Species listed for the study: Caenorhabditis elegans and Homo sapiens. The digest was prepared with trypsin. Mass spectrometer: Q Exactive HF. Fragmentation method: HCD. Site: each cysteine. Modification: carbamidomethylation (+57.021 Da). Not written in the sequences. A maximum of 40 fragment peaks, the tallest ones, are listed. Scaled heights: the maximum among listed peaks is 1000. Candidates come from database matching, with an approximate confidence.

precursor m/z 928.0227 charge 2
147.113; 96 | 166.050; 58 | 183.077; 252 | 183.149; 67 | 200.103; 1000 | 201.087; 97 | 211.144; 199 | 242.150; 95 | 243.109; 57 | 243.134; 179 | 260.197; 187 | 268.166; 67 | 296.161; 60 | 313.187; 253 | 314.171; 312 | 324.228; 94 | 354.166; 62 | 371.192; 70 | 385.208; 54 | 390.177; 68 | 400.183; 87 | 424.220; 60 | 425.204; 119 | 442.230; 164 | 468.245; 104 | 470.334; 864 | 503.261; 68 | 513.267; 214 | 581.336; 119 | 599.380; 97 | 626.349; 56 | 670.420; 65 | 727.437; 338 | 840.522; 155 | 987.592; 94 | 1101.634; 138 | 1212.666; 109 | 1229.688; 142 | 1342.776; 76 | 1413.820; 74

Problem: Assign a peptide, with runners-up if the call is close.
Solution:
1. AQIEAIQNFIGAEPLIK 99%

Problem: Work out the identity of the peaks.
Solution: 147.113 = y(1) | 183.077 = b(2)-NH3 | 183.149 = int(PL-CO) | 200.103 = b(2) | 201.087 = int(EA) | 211.144 = int(PL) | 242.150 = int(QI) | 243.109 = int(QN) | 243.134 = int(IE) | 260.197 = y(2) | 296.161 = b(3)-NH3 | 313.187 = b(3) | 314.171 = int(IEA) | 324.228 = int(PLI) | 371.192 = int(QIE) | 390.177 = int(QNF) | 424.220 = b(4)-H2O | 425.204 = b(4)-NH3 | 442.230 = b(4) | 470.334 = y(4) | 503.261 = int(IQNF) | 513.267 = b(5) | 599.380 = y(5) | 626.349 = b(6) | 670.420 = y(6) | 727.437 = y(7) | 840.522 = y(8) | 987.592 = y(9) | 1101.634 = y(10) | 1212.666 = y(11)-NH3 | 1229.688 = y(11) | 1342.776 = y(12) | 1413.820 = y(13)

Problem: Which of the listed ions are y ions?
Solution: y1, y2, y4, y5, y6, y7, y8, y9, y10, y11, y12 and y13.

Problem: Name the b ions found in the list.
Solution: b2, b3, b4, b5 and b6.